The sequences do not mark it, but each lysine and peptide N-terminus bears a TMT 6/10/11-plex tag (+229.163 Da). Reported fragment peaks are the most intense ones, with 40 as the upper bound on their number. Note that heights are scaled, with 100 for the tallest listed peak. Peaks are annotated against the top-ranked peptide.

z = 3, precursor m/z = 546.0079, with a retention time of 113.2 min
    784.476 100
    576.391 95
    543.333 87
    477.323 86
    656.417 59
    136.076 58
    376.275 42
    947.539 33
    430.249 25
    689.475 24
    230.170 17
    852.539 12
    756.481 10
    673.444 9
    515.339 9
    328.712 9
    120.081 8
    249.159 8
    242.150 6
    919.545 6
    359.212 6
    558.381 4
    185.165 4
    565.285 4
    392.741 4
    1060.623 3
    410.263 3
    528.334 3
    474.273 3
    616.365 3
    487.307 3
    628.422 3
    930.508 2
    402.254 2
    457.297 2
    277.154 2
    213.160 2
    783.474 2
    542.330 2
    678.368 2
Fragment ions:
376.275  y1 +K
477.323  y2 +T
576.391  y3 +V
689.475  y4 +I
852.539  y5 +Y
359.212  b1 +E
430.249  b2 +A
543.333  b3 +I
656.417  b4 +L
784.476  b5 +Q
947.539  b6 +Y
1060.623  b7 +I
558.381  y3-18
930.508  b6-17
402.254  a2
515.339  a3
628.422  a4
756.481  a5
919.545  a6
185.165  int IV-28
213.160  int IV
242.150  int LQ
249.159  int YI-28
277.154  int YI
136.076  Y immonium
230.170  whole tag
Putative IDs:
- EAILQYIVTK: 99%
Chemical formula: C71[13C]8H132N14[15N]2O20
Calculated monoisotopic mass: 1635.0013 Da
Precursor mass error: +0.4 ppm
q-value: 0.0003
Organism: Drosophila melanogaster
Measured neutral mass: 1635.002 Da
Residues whose order the peaks leave open: none

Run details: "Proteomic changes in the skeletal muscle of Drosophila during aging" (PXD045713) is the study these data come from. The sample under study is from Drosophila melanogaster. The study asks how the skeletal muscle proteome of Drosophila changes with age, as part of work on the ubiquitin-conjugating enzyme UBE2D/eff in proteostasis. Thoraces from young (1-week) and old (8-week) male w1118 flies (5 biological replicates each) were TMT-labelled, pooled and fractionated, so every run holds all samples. Sample details: run type: fraction series; strain: w1118; material: thorax (skeletal muscle), male; mixed conditions: age 1 week and 8 weeks; fraction: 13. The protease here was trypsin. For these measurements the instrument was Orbitrap Fusion and fragmentation was done by HCD.